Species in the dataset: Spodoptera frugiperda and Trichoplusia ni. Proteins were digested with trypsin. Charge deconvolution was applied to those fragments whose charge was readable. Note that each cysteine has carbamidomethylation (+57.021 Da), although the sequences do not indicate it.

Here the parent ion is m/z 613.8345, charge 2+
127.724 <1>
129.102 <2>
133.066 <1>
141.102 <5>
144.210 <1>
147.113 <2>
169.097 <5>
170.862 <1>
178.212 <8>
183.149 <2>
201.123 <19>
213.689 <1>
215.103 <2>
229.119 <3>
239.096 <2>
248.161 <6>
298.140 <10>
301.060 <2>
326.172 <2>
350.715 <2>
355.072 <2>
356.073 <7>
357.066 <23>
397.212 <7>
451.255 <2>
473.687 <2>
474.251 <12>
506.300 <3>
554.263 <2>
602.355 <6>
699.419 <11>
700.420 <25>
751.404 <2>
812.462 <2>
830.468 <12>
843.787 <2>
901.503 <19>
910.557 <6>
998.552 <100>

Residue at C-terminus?
The residue is lysine (K).

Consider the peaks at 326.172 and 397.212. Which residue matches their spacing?
The gap amounts to 71.040; the matching residue is alanine (A) at residue mass 71.037.

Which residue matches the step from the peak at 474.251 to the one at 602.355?
Measured gap 128.104 versus residue mass 128.095: a match to lysine (K).

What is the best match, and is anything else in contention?
DLPAEVKPETK
Confidence: 99%
Not ruled out: none in contention

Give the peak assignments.
y1-H2O (129.102) | internal-PA-CO (141.102) | y1 (147.113) | internal-PA (169.097) | a2 (201.123) | b2 (229.119) | y2 (248.161) | internal-PAE (298.140) | b3 (326.172) | b4 (397.212) | y8^2+ (451.255) | y4 (474.251) | y5 (602.355) | y7-H2O (812.462) | y7 (830.468) | y8 (901.503) | y9 (998.552)

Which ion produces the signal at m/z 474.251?
m/z 474.251, ion y4, the last 4 residues (PETK), charge 1+.

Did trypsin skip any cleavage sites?
No missed cleavages.